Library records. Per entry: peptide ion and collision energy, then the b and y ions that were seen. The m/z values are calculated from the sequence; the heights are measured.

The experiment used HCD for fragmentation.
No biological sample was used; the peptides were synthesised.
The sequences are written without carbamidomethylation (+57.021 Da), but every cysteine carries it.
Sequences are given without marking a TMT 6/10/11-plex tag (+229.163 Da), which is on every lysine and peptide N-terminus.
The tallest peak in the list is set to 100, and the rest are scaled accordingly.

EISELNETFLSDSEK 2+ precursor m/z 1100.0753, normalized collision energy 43
(359.213, 100.00) b1; (376.276, 34.01) y1;
(472.297, 33.01) b2; (505.318, 7.00) y2;
(559.329, 27.00) b3; (592.350, 32.01) y3;
(688.371, 39.99) b4; (707.377, 5.00) y4;
(794.409, 9.00) y5; (801.456, 12.00) b5;
(907.493, 5.00) y6; (915.498, 9.00) b6;
(1044.541, 6.00) b7; (1054.562, 3.00) y7;
(1145.589, 3.00) b8; (1155.609, 2.00) y8

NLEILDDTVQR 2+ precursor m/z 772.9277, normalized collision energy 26
(175.119, 31.01) y1; (303.178, 3.00) y2;
(344.213, 27.00) b1; (402.246, 2.00) y3;
(457.297, 18.99) b2; (503.294, 100.00) y4;
(586.340, 38.99) b3; (618.321, 72.02) y5;
(699.424, 24.00) b4; (733.348, 11.00) y6;
(812.508, 17.00) b5; (846.432, 18.01) y7;
(927.535, 64.01) b6; (959.516, 25.00) y8;
(1042.562, 75.00) b7; (1088.558, 21.00) y9;
(1143.609, 12.00) b8; (1201.642, 29.00) y10;
(1242.678, 12.00) b9; (1370.736, 13.00) b10

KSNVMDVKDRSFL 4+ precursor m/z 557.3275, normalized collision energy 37
(132.102, 8.62) y1; (279.170, 6.90) y2;
(294.218, 13.79) b1²⁺; (337.734, 8.62) b2²⁺;
(394.755, 31.03) b3²⁺; (444.289, 27.59) b4²⁺;
(497.798, 3.45) y6²⁺; (509.810, 8.62) b5²⁺;
(522.303, 37.94) y4; (530.660, 22.41) b8³⁺;
(547.332, 75.88) y7²⁺; (567.323, 100.00) b6²⁺;
(569.002, 58.64) b9³⁺; (587.428, 5.17) b1;
(604.845, 6.90) y8²⁺; (616.857, 6.90) b7²⁺;
(670.366, 6.90) y9²⁺; (719.900, 8.62) y10²⁺;
(776.921, 3.45) y11²⁺; (820.437, 8.62) y12²⁺

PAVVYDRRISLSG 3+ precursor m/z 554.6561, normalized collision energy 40
(163.071, 45.00) y2; (327.223, 1.00) b1;
(394.741, 100.00) y7²⁺; (398.260, 62.01) b2;
(452.254, 3.00) y8²⁺; (497.328, 95.02) b3;
(515.798, 5.00) b7²⁺; (583.320, 5.00) y10²⁺;
(593.848, 5.00) b8²⁺; (596.397, 34.01) b4;
(632.373, 9.00) y6; (632.854, 3.00) y11²⁺;
(650.390, 5.00) b9²⁺; (668.373, 7.00) y12²⁺;
(759.460, 6.00) b5; (788.474, 16.00) y7;
(874.487, 25.00) b6

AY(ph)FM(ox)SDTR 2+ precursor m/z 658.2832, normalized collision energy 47
(175.119, 42.99) y1; (276.167, 100.00) y2;
(301.207, 32.01) b1; (391.194, 12.00) y3;
(478.226, 6.00) y4; (544.237, 28.00) b2;
(691.305, 15.00) b3

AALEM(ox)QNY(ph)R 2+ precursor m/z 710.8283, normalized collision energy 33
(175.119, 100.00) y1; (301.207, 79.98) b1;
(372.244, 66.99) b2; (418.149, 10.00) y2;
(485.328, 58.98) b3; (532.192, 13.00) y3;
(614.371, 100.00) b4; (761.406, 16.00) b5;
(807.286, 18.99) y5; (889.465, 9.00) b6;
(936.328, 10.00) y6; (1049.412, 12.00) y7;
(1120.449, 17.00) y8

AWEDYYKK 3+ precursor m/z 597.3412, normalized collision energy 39
(301.207, 74.02) b1; (367.270, 9.00) y2²⁺;
(376.276, 46.00) y1; (448.802, 10.00) y3²⁺;
(487.287, 16.00) b2; (530.334, 100.00) y4²⁺;
(587.847, 18.01) y5²⁺; (616.329, 16.00) b3;
(652.369, 14.00) y6²⁺; (707.874, 7.00) b7²⁺;
(731.356, 58.01) b4; (733.534, 6.00) y2;
(745.408, 26.00) y7²⁺; (894.419, 8.00) b5;
(896.597, 4.00) y3; (1057.483, 5.00) b6;
(1059.660, 2.00) y4; (1174.687, 2.00) y5

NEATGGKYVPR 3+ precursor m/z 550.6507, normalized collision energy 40
(175.119, 60.99) y1; (272.172, 66.02) y2;
(344.213, 36.01) b1; (371.240, 12.00) y3;
(473.256, 64.99) b2; (474.795, 3.00) y6²⁺;
(503.306, 12.00) y7²⁺; (534.303, 9.00) y4;
(544.293, 37.99) b3; (553.830, 7.00) y8²⁺;
(558.824, 100.00) b7²⁺; (589.348, 28.00) y9²⁺;
(640.356, 75.98) b8²⁺; (645.341, 16.00) b4;
(653.869, 18.99) y10²⁺; (689.890, 29.00) b9²⁺;
(702.362, 8.00) b5; (759.383, 9.00) b6;
(1005.604, 5.00) y7; (1106.652, 6.00) y8;
(1177.689, 4.00) y9

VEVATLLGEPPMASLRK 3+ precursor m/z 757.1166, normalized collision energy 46
(329.239, 34.01) b1; (376.276, 43.99) y1;
(458.281, 100.00) b2; (516.315, 17.00) y7²⁺;
(557.350, 56.98) b3; (564.842, 34.01) y8²⁺;
(628.387, 66.02) b4; (729.434, 77.98) b5;
(732.493, 4.00) y4; (803.530, 7.00) y5;
(842.518, 32.01) b6; (934.571, 11.00) y6;
(1012.624, 12.00) b8; (1031.623, 33.01) y7;
(1128.676, 79.00) y8; (1141.667, 5.00) b9;
(1314.740, 21.00) y10; (1427.824, 11.00) y11;
(1641.956, 5.00) y13

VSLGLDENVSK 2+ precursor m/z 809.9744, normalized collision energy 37
(329.239, 100.00) b1; (376.276, 56.98) y1;
(416.271, 89.01) b2; (463.308, 97.02) y2;
(529.355, 40.99) b3; (562.376, 29.00) y3;
(586.376, 54.00) b4; (676.419, 37.99) y4;
(699.460, 25.00) b5; (805.462, 64.99) y5;
(814.487, 85.99) b6; (920.489, 37.01) y6;
(943.530, 27.00) b7; (1033.573, 15.00) y7;
(1057.573, 52.98) b8; (1090.594, 52.00) y8;
(1156.641, 24.00) b9; (1203.678, 20.00) y9;
(1243.673, 11.00) b10; (1290.710, 58.01) y10

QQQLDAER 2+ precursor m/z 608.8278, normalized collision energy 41
(175.119, 100.00) y1; (358.229, 39.99) b1;
(375.199, 93.99) y3; (486.287, 29.00) b2;
(614.346, 47.00) b3; (727.430, 8.00) b4;
(731.368, 7.00) y6; (842.457, 73.00) b5;
(859.427, 10.00) y7; (913.494, 8.00) b6;
(1042.537, 12.00) b7

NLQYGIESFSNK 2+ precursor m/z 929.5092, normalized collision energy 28
(344.213, 60.99) b1; (376.276, 41.99) y1;
(457.297, 71.00) b2; (490.319, 22.00) y2;
(577.351, 40.99) y3; (585.356, 100.00) b3;
(724.419, 18.99) y4; (748.419, 54.00) b4;
(805.441, 22.00) b5; (811.451, 54.00) y5;
(918.525, 38.99) b6; (940.494, 46.00) y6;
(1047.567, 37.01) b7; (1053.578, 10.00) y7;
(1110.599, 58.01) y8; (1134.599, 9.00) b8;
(1273.663, 38.99) y9; (1281.668, 8.00) b9;
(1368.700, 7.00) b10; (1401.721, 25.00) y10;
(1482.743, 7.00) b11; (1514.805, 11.00) y11

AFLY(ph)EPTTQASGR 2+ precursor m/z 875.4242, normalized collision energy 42
(175.119, 27.00) y1; (232.140, 13.00) y2;
(301.207, 100.00) b1; (319.172, 14.00) y3;
(390.210, 18.01) y4; (448.276, 64.99) b2;
(518.268, 11.00) y5; (561.360, 46.00) b3;
(619.316, 14.00) y6; (720.363, 2.00) y7;
(804.389, 22.00) b4; (817.416, 54.00) y8;
(933.432, 29.00) b5; (946.459, 7.00) y9;
(1030.485, 2.00) b6; (1189.489, 3.00) y10

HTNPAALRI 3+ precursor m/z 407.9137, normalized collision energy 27
(132.102, 3.00) y1; (184.118, 7.00) b1²⁺;
(234.642, 9.00) b2²⁺; (288.203, 3.00) y2;
(291.664, 81.01) b3²⁺; (320.711, 79.00) y6²⁺;
(340.190, 21.00) b4²⁺; (367.229, 34.01) b1;
(375.708, 6.00) b5²⁺; (377.732, 1.00) y7²⁺;
(401.287, 9.00) y3; (411.227, 2.00) b6²⁺;
(468.277, 17.00) b2; (472.324, 68.99) y4;
(543.361, 49.00) y5; (582.320, 52.98) b3;
(640.414, 100.00) y6; (754.457, 4.00) y7